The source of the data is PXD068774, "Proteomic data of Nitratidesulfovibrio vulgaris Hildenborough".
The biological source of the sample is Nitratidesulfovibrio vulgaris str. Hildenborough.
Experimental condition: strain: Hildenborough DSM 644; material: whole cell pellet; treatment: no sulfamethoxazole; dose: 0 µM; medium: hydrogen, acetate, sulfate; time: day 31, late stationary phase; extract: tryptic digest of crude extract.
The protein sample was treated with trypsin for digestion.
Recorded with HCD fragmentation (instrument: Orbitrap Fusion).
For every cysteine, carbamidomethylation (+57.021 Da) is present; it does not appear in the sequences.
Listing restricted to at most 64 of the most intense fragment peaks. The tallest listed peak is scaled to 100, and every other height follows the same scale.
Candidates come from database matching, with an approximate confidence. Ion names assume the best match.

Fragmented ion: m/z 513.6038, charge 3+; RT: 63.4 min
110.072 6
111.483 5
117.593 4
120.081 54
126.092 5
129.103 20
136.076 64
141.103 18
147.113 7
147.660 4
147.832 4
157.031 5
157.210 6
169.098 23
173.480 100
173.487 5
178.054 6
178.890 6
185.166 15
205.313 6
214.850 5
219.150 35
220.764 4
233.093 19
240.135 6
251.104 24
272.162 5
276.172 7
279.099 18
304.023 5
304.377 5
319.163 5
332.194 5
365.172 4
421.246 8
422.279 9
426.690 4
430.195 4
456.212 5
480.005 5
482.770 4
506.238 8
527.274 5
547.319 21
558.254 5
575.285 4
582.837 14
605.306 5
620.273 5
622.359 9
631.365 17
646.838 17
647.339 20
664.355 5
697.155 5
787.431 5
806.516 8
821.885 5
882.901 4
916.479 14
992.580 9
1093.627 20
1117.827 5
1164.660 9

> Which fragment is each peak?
{"y_1": 147.113, "y_3": 319.163, "y_5": 575.285, "y_7": 787.431, "y_8": 916.479, "y_9^2+": 527.274, "y_12^2+": 646.838, "b_9^2+": 482.770, "y_1-18": 129.103, "y_4-17": 430.195, "y_5-17": 558.254, "a_2": 219.150, "internal-PAA": 240.135, "internal-PAAHE": 506.238, "internal-PAAHEV": 605.306, "imm(H)": 110.072, "imm(F)": 120.081, "y_12^2+ isotope": 647.339}

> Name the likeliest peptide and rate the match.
{"FVPAAHEVLQQGDK": 0.99}